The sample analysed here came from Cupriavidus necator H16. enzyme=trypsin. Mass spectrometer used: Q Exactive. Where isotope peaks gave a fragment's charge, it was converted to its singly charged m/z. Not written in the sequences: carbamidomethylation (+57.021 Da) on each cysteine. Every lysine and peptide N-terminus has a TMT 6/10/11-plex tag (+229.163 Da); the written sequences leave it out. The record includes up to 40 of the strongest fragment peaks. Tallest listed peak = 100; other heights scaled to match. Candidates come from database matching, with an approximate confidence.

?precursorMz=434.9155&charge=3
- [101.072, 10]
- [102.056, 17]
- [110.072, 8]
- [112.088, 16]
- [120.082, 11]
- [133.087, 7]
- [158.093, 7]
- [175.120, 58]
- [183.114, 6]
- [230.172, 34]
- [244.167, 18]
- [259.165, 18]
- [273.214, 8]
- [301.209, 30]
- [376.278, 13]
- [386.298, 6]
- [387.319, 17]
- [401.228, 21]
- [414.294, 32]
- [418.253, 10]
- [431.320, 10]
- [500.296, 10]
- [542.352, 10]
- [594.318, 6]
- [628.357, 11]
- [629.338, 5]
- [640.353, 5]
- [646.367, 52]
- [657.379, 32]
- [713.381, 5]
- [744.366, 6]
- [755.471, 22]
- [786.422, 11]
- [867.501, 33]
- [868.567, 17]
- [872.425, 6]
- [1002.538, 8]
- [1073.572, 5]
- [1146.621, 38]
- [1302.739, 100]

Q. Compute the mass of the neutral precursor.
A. The m/z less the proton mass (1.00728), all multiplied by 3, is 1301.725 Da.

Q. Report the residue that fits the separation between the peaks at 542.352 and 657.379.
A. gap=115.027; residue=aspartate (D); residue mass=115.027

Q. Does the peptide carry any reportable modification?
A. No, there is none to report.

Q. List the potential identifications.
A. ALQDEVSRR
Chance of being right: 0.99

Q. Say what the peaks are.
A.
y1 175.120
y3 418.253
y4 2+ 259.165
y5 646.367
y8 1002.538
b1 301.209
b2 414.294
b3 542.352
b4 657.379
b5 786.422
y1-NH3 158.093
y3-NH3 401.228
y4-NH3 500.296
y5-H2O 628.357
y5-NH3 629.338
y6-NH3 744.366
y7-NH3 872.425
b4-NH3 640.353
a1 273.214
a2 386.298
p 1302.739
Imm-Q 101.072
Imm-E 102.056
Imm-R-NH3 112.088
cleaved tag 230.172